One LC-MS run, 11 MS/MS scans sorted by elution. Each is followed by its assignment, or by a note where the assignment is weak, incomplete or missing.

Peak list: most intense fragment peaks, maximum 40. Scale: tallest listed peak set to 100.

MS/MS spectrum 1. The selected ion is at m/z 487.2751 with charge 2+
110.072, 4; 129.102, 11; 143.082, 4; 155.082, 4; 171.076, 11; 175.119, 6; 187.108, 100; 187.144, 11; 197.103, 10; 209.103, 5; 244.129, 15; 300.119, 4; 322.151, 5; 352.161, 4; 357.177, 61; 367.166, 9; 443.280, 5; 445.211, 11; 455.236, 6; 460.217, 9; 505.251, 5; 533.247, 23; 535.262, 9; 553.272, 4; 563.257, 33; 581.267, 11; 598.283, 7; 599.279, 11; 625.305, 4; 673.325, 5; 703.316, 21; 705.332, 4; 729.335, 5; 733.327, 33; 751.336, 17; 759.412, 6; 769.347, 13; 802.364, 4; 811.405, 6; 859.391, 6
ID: TLSQSGRPK (about even)
Annotation: 129.102 -> y1-H2O, 187.144 -> a2, 357.177 -> b7-NH3++, 759.412 -> y7

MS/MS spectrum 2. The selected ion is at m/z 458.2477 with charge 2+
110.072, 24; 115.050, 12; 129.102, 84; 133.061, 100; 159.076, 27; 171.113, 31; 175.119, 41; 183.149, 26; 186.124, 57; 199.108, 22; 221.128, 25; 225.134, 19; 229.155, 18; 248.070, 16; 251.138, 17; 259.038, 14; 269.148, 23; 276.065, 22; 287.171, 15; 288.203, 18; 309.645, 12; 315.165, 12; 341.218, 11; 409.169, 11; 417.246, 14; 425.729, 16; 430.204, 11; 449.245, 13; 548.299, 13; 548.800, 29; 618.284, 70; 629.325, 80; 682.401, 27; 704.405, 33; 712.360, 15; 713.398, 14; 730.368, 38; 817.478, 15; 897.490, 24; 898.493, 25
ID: GKTPDEIR (almost certain)
PTMs: none
Annotation: 175.119 -> y1, 186.124 -> b2, 287.171 -> b3, 288.203 -> y2, 315.165 -> y5++, 417.246 -> y3, 449.245 -> parent-H2O++, 629.325 -> y5, 712.360 -> y6-H2O, 730.368 -> y6

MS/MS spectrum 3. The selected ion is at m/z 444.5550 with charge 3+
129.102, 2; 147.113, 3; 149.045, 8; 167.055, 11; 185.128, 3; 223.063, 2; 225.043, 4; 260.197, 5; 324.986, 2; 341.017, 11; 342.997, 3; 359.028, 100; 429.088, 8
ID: AQGYQVHHYTK (about even)
Annotation: 129.102 -> y1-H2O, 147.113 -> y1

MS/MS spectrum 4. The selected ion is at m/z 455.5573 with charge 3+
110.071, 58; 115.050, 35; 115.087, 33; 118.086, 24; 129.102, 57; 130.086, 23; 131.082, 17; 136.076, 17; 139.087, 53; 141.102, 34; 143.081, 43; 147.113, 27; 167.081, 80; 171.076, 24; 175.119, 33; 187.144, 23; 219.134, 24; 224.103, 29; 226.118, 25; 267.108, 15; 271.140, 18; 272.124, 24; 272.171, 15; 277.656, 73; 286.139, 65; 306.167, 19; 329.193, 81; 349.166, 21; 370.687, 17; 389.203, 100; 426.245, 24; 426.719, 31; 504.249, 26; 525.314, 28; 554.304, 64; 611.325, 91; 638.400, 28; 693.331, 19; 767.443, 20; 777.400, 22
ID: DK[+114.0429]GASVAHHETV (highly likely)
PTMs: a diglycine remnant of ubiquitin on K2
Annotation: 110.071 -> immonium H, 118.086 -> y1, 171.076 -> b2-NH3++, 219.134 -> y2, 504.249 -> y10++, 693.331 -> y6

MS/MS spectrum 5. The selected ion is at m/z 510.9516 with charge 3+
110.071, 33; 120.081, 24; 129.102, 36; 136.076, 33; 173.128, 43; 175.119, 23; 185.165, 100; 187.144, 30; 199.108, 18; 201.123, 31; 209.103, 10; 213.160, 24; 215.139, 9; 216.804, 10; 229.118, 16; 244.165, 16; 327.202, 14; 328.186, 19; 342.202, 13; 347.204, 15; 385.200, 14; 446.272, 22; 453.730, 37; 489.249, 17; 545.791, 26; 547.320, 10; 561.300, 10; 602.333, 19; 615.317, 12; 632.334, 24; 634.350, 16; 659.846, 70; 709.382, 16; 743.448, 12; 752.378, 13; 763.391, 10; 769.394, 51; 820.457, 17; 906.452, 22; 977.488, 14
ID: LVDILAHHADVTAR (almost certain)
PTMs: none
Annotation: 110.071 -> immonium H, 173.128 -> VT-CO internal, 175.119 -> y1, 185.165 -> a2, 201.123 -> VT internal, 209.103 -> AH internal, 213.160 -> b2, 229.118 -> DI internal, 328.186 -> b3, 342.202 -> DIL internal, 347.204 -> y3, 385.200 -> y7++, 446.272 -> y4, 453.730 -> y8++, 489.249 -> y9++, 545.791 -> y10++, 561.300 -> y5, 602.333 -> y11++, 632.334 -> y6, 659.846 -> y12++, 709.382 -> y13++, 769.394 -> y7, 906.452 -> y8, 977.488 -> y9

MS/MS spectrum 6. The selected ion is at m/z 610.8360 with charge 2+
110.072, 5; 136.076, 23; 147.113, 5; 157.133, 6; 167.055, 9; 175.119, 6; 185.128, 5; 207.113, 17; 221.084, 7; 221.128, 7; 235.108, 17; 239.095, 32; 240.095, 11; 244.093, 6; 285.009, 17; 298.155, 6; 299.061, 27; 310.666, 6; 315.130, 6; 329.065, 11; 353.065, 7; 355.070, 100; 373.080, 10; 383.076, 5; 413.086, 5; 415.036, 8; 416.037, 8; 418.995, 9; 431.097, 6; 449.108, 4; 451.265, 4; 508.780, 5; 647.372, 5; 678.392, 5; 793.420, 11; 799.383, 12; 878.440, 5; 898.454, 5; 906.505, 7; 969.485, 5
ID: VSQLDQVYIR (highly likely)
PTMs: none
Annotation: 136.076 -> immonium Y, 175.119 -> y1, 451.265 -> y3, 508.780 -> y8-H2O++, 678.392 -> y5, 793.420 -> y6, 906.505 -> y7

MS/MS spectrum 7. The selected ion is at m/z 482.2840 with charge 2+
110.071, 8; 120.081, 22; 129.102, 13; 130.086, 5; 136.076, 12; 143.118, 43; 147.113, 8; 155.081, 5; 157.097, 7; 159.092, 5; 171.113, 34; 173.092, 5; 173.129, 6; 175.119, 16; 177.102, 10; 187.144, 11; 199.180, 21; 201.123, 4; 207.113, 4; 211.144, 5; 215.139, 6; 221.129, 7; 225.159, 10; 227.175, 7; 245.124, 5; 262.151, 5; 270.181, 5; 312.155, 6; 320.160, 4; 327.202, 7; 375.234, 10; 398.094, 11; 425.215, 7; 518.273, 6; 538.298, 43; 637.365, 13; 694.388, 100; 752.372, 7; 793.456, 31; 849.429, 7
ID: GLVGVYISR (almost certain)
PTMs: none
Annotation: 129.102 -> VG-CO internal, 136.076 -> immonium Y, 143.118 -> a2, 157.097 -> VG internal, 171.113 -> b2, 173.129 -> IS-CO internal, 175.119 -> y1, 201.123 -> IS internal, 245.124 -> y2-NH3, 262.151 -> y2, 270.181 -> b3, 320.160 -> GVY internal, 327.202 -> b4, 375.234 -> y3, 538.298 -> y4, 637.365 -> y5, 694.388 -> y6, 793.456 -> y7

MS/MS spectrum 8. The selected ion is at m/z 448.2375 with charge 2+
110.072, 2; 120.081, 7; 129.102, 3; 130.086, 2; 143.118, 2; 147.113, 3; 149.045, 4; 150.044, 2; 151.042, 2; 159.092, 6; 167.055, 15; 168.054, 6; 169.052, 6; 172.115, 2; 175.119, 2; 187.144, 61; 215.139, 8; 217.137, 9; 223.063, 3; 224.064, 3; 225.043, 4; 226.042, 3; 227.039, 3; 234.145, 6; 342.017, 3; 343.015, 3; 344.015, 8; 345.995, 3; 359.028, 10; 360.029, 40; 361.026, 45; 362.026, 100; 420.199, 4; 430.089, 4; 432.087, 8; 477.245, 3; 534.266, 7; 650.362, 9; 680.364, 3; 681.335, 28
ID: TIFGGWSK (almost certain)
PTMs: none
Annotation: 120.081 -> immonium F, 129.102 -> y1-H2O, 130.086 -> y1-NH3, 147.113 -> y1, 159.092 -> immonium W, 187.144 -> a2, 215.139 -> b2, 234.145 -> y2, 477.245 -> y4, 534.266 -> y5, 681.335 -> y6

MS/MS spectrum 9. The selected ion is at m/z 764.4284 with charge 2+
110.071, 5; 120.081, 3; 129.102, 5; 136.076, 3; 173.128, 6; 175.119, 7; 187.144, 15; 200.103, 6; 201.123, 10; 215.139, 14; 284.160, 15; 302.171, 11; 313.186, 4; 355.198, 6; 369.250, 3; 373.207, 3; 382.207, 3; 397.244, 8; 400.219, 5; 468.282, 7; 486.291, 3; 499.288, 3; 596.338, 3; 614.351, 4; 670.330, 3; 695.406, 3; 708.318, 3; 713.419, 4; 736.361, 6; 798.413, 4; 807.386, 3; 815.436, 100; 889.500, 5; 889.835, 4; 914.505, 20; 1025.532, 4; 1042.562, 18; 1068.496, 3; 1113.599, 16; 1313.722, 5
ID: TLSLAQVPSVNTAAR (almost certain)
PTMs: none
Annotation: 173.128 -> LS-CO internal, 175.119 -> y1, 187.144 -> a2, 200.103 -> AQ internal, 201.123 -> LS internal, 215.139 -> b2, 284.160 -> b3-H2O, 302.171 -> b3, 313.186 -> LAQ internal, 397.244 -> b4-H2O, 400.219 -> SLAQ internal, 468.282 -> b5-H2O, 486.291 -> b5, 596.338 -> b6-H2O, 614.351 -> b6, 695.406 -> b7-H2O, 713.419 -> b7, 798.413 -> y8-NH3, 815.436 -> y8, 914.505 -> y9, 1025.532 -> y10-NH3, 1042.562 -> y10, 1113.599 -> y11, 1313.722 -> y13

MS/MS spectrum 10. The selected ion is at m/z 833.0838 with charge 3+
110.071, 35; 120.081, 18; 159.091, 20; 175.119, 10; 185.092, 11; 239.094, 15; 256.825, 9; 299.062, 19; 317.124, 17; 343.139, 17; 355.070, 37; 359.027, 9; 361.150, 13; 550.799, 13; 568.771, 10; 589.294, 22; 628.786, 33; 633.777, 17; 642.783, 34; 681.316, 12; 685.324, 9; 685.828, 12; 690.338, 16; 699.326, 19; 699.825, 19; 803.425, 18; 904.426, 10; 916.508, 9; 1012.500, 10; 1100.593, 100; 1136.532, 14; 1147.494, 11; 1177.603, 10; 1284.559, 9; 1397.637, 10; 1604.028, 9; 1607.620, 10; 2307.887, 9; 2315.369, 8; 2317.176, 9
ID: SSWLSSHTSSSHLPSLLTPSTER (highly likely)
PTMs: none
Annotation: 110.071 -> immonium H, 159.091 -> immonium W, 175.119 -> y1, 185.092 -> PS internal, 343.139 -> b3-H2O, 361.150 -> b3, 550.799 -> y10++, 589.294 -> y5, 633.777 -> b12-H2O++, 642.783 -> b12++, 690.338 -> y6, 699.326 -> b13++, 699.825 -> b13++ 13C, 803.425 -> y7, 916.508 -> y8, 1012.500 -> y19++, 1100.593 -> y10, 1147.494 -> b11, 1284.559 -> b12, 1397.637 -> b13

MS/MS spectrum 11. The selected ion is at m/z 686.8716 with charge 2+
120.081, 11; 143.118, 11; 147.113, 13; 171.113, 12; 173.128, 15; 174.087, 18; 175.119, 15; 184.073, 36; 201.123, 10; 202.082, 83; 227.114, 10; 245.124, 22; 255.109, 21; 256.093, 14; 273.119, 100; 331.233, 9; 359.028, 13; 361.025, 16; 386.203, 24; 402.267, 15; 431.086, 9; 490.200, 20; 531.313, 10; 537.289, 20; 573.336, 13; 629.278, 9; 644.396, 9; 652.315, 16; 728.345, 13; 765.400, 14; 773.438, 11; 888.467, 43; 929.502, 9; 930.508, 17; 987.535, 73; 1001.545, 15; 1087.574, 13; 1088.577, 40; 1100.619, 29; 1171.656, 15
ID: NSAIVDELEAAIK (almost certain)
PTMs: none
Annotation: 147.113 -> y1, 174.087 -> a2, 184.073 -> b2-H2O, 202.082 -> b2, 245.124 -> a3, 255.109 -> b3-H2O, 256.093 -> b3-NH3, 273.119 -> b3, 331.233 -> y3, 386.203 -> b4, 402.267 -> y4, 531.313 -> y5, 644.396 -> y6, 773.438 -> y7, 888.467 -> y8, 987.535 -> y9, 1100.619 -> y10, 1171.656 -> y11

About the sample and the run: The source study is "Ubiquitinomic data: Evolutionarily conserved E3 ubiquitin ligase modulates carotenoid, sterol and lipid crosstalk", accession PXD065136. Organism of origin: Phaffia rhodozyma. The peptides come from proteins digested with trypsin. These are HCD spectra acquired on Q Exactive HF-X.